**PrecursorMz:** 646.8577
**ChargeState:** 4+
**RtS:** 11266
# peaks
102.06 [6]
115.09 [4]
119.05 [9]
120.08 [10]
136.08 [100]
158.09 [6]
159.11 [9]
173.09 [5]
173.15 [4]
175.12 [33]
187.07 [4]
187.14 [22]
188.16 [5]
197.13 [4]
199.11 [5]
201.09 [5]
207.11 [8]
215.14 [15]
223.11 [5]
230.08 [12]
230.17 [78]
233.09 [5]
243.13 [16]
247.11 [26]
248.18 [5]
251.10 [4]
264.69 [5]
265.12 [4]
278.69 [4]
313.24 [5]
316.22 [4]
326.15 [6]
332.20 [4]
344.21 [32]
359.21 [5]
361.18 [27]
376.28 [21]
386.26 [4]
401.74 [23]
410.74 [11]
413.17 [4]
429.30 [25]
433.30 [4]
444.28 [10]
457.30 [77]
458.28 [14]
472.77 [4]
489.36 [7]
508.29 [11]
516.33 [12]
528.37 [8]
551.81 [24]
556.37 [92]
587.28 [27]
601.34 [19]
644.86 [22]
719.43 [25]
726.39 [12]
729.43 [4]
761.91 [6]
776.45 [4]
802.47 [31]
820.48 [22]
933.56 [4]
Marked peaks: y1 +R 175.12 | y3 +GE 361.18 | y5 +PE 587.28 | y6^2 +K(tmt) 472.77 | y7^2 +A 508.29 | y8^2 +S 551.81 | y9^2 +V 601.34 | y10^2 +S 644.86 | y11^2 +Y 726.39 | y12^2 +A 761.91 | b1 +(tmt)-N 344.21 | b2 +L 457.30 | b3 +V 556.37 | b4 +Y 719.43 | b5 +T 820.48 | b6 +L 933.56 | y1-17 158.09 | b5-18 802.47 | a1 316.22 | a2 429.30 | a3 528.37 | internal EA-28 173.09 | internal EG 187.07 | internal TL-28 187.14 | internal TL-18 197.13 | internal EA 201.09 | internal TL 215.14 | internal YS-28 223.11 | internal YS-18 233.09 | internal LE 243.13 | internal YT-18 247.11 | internal YS 251.10 | internal YT 265.12 | internal PEGE 413.17 | internal SAK(tmt) 516.33 | Imm-E 102.06 | Imm-Y 136.08 | intact tag 230.17
ID: (tmt)-NLVYTLEAYSVSAK(tmt)PEGER
Conf.: almost certain, 99%
Mods: a TMT 6/10/11-plex tag on the N-terminus and a TMT 6/10/11-plex tag on K14
Bonds covered: 16 of 18
Protein: Multifunctional fusion protein (rbcS, Q4G3F3)
Organism: Emiliania huxleyi
Order not fixed by the main ion series: P15-E16, G17-E18

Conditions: Sampled organism(s): Emiliania huxleyi. Digest: trypsin. For these measurements the instrument was Q Exactive HF and fragmentation was done by HCD.